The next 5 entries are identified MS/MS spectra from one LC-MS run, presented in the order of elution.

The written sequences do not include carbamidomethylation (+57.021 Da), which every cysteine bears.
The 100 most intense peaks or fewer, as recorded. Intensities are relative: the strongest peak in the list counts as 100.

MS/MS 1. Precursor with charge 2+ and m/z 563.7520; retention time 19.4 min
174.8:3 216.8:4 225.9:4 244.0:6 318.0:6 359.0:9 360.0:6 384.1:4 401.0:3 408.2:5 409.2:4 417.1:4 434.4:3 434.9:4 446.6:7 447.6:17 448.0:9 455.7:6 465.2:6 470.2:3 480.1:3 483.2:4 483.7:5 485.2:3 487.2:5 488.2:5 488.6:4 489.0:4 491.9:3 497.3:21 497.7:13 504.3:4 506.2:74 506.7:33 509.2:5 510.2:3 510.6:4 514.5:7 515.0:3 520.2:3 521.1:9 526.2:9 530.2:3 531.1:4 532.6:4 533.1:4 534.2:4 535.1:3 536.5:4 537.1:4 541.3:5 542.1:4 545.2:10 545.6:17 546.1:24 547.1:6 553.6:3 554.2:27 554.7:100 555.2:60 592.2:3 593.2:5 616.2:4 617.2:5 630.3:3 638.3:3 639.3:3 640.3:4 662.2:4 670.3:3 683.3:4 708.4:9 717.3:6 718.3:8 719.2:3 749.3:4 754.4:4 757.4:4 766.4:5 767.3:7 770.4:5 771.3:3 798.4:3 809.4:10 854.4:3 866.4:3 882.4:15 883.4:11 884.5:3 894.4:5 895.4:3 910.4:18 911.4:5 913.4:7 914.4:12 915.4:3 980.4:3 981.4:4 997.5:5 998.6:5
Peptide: TDTTDQFGNK
Reliability: 0.98
Modifications: none | Mass error: -3.9 ppm | Order not shown by the fragments: T1-D2, F7-G8
Peak assignments: [(465.2, "y4"), (708.4, "y6"), (910.4, "y8"), (534.2, "b5"), (662.2, "b6"), (866.4, "b8"), (980.4, "b9"), (506.2, "a5"), (809.4, "y7 or b7"), (554.7, "p-H2O(2+)"), (911.4, "y8+i")]

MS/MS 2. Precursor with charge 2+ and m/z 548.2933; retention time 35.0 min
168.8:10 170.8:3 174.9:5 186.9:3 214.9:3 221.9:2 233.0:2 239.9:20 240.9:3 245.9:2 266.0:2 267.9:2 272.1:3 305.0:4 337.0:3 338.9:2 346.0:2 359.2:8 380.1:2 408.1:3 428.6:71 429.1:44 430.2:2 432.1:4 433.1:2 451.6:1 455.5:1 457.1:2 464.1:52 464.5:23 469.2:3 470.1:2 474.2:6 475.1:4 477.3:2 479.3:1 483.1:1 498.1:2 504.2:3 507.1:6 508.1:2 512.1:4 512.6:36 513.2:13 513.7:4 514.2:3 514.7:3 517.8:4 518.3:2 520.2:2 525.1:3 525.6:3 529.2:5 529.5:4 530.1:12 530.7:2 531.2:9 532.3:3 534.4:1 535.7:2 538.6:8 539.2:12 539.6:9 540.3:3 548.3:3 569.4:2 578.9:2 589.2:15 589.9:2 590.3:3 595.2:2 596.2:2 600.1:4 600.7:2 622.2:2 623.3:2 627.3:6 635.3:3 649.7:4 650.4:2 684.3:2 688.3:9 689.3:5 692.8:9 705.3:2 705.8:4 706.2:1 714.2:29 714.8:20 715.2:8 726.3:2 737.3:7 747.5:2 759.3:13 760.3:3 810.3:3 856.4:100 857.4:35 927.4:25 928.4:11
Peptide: APAPAVDDLAR
Reliability: 0.99
Modifications: none | Mass error: +0.0 ppm | Order not shown by the fragments: L9-R11
Peak assignments: [(359.2, "y3"), (474.2, "y4"), (589.2, "y5"), (688.3, "y6"), (759.3, "y7"), (856.4, "y8"), (428.6, "y8(2+)"), (927.4, "y9"), (464.1, "y9(2+)"), (512.6, "y10(2+)"), (239.9, "b3"), (337.0, "b4"), (408.1, "b5"), (507.1, "b6"), (737.3, "b8"), (539.2, "p-H2O(2+)"), (508.1, "b6+i"), (689.3, "y6+i"), (760.3, "y7+i"), (857.4, "y8+i"), (928.4, "y9+i")]

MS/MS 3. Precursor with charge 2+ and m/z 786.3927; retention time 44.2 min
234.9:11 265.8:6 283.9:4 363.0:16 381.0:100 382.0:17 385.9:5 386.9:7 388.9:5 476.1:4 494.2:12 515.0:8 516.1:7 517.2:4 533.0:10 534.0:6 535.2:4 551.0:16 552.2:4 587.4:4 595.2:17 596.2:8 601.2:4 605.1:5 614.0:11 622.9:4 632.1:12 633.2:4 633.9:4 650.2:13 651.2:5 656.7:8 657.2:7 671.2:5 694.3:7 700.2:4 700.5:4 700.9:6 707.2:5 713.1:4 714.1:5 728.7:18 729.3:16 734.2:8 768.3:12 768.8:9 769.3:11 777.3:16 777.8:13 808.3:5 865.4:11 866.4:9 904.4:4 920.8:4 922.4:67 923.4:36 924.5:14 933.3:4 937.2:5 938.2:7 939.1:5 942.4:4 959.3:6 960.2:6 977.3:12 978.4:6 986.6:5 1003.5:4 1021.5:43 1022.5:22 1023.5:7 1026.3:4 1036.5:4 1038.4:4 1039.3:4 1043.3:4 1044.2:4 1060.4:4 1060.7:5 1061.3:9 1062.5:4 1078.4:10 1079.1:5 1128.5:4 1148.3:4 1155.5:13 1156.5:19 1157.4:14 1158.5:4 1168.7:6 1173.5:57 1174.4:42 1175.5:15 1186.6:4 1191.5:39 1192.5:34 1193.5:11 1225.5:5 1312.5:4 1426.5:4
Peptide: DGSSGFVGGNVTIPHK
Reliability: 0.99
Modifications: none | Mass error: -2.0 ppm | Order not shown by the fragments: G5-F6, H15-K16
Peak assignments: [(283.9, "y2"), (381.0, "y3"), (494.2, "y4"), (595.2, "y5"), (694.3, "y6"), (808.3, "y7"), (865.4, "y8"), (922.4, "y9"), (1021.5, "y10"), (1225.5, "y12"), (656.7, "y13(2+)"), (700.2, "y14(2+)"), (728.7, "y15(2+)"), (551.0, "b6"), (650.2, "b7"), (707.2, "b8"), (977.3, "b11"), (1078.4, "b12"), (1191.5, "b13"), (363.0, "y3-H2O"), (476.1, "y4-H2O"), (904.4, "y9-H2O"), (1003.5, "y10-H2O"), (385.9, "b5-H2O"), (533.0, "b6-H2O"), (632.1, "b7-H2O"), (959.3, "b11-H2O"), (1060.4, "b12-H2O"), (1061.3, "b12-NH3"), (1173.5, "b13-H2O"), (777.3, "p-H2O(2+)"), (382.0, "y3+i"), (552.2, "b6+i"), (596.2, "y5+i"), (651.2, "b7+i"), (923.4, "y9+i"), (978.4, "b11+i"), (1022.5, "y10+i"), (1062.5, "b12-NH3+i"), (1174.4, "b13-H2O+i"), (1192.5, "b13+i")]

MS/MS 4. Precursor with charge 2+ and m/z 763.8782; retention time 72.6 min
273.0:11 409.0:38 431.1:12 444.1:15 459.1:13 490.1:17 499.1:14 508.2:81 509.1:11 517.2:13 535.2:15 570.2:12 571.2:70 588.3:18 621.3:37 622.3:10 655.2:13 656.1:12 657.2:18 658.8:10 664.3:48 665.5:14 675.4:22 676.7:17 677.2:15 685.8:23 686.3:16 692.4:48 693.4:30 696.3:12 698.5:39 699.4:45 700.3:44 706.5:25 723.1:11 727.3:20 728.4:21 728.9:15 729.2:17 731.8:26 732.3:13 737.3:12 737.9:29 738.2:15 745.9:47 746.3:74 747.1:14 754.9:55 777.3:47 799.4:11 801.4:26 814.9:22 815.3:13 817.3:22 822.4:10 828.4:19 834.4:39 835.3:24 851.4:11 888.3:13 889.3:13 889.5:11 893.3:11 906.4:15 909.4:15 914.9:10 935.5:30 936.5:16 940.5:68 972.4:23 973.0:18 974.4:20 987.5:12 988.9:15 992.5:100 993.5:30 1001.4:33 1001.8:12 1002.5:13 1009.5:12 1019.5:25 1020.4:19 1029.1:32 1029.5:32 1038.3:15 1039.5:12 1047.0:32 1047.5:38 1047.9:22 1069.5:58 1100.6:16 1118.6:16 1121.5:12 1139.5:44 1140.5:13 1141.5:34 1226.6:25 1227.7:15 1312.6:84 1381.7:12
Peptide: GVGSSFGTAAAIVM[+15.9949]DK
Reliability: 0.99
Modifications: oxidation on M14 | Mass error: -1.8 ppm | Order not shown by the fragments: G1-V2, G3-S4, M14-K16
Peak assignments: [(409.0, "y3"), (508.2, "y4"), (621.3, "y5"), (692.4, "y6"), (834.4, "y8"), (935.5, "y9"), (992.5, "y10"), (1139.5, "y11"), (1226.6, "y12"), (685.8, "y14(2+)"), (535.2, "b6"), (906.4, "b11"), (1019.5, "b12"), (1118.6, "b13"), (974.4, "y10-H2O"), (1121.5, "y11-H2O"), (517.2, "b6-H2O"), (888.3, "b11-H2O"), (1001.4, "b12-H2O"), (1100.6, "b13-H2O"), (675.4, "b8-H2O or y6-NH3"), (746.3, "b9-H2O or y7-NH3"), (817.3, "b10-H2O or y8-NH3"), (754.9, "p-H2O(2+)"), (509.1, "y4+i"), (622.3, "y5+i"), (936.5, "y9+i"), (993.5, "y10+i"), (1020.4, "b12+i"), (1140.5, "y11+i"), (1227.7, "y12+i")]

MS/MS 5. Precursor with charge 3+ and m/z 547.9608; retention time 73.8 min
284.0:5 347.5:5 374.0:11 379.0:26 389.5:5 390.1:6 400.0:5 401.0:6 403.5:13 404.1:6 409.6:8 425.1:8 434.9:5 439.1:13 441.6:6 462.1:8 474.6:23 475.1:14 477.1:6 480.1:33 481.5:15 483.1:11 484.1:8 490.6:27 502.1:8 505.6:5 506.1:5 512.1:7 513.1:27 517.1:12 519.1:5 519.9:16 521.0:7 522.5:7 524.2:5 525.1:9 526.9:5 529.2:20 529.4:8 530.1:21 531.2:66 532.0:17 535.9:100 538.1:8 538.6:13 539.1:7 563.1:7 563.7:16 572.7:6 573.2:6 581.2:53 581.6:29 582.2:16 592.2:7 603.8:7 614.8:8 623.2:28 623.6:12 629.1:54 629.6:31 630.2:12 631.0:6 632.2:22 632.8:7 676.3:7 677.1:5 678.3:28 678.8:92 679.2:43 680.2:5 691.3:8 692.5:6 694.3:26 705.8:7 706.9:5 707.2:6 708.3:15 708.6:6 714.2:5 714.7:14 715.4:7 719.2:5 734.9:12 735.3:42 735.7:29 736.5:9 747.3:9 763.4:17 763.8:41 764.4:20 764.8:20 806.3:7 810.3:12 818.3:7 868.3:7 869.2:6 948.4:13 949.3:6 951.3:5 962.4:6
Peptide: AHIAQAVDAALTTFGR
Reliability: 0.99
Modifications: none | Mass error: -1.8 ppm | Order not shown by the fragments: A1-A6, F14-R16
Peak assignments: [(379.0, "y3"), (480.1, "y4"), (581.2, "y5"), (694.3, "y6"), (951.3, "y9"), (592.2, "b6"), (691.3, "b7"), (806.3, "b8"), (403.5, "b8(2+)"), (439.1, "b9(2+)"), (948.4, "b10"), (474.6, "b10(2+)"), (531.2, "b11(2+)"), (632.2, "b13(2+)"), (747.3, "y7-H2O"), (949.3, "b10+i")]

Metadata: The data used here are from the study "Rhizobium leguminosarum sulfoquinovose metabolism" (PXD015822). Sample species: Rhizobium cf. leguminosarum. The study examines how Rhizobium leguminosarum metabolises sulfoquinovose by comparing whole-cell proteomes of cultures grown with and without sulfoquinovose. Five biological replicates per growth condition were analysed by label-free quantification. Conditions of this sample: material: whole cell lysate; treatment: sulfoquinovose. The protease here was trypsin. The mass spectrometer used was LTQ Orbitrap Elite, with CID as the fragmentation method. Low-resolution MS/MS; allow 0.5 m/z on fragment masses.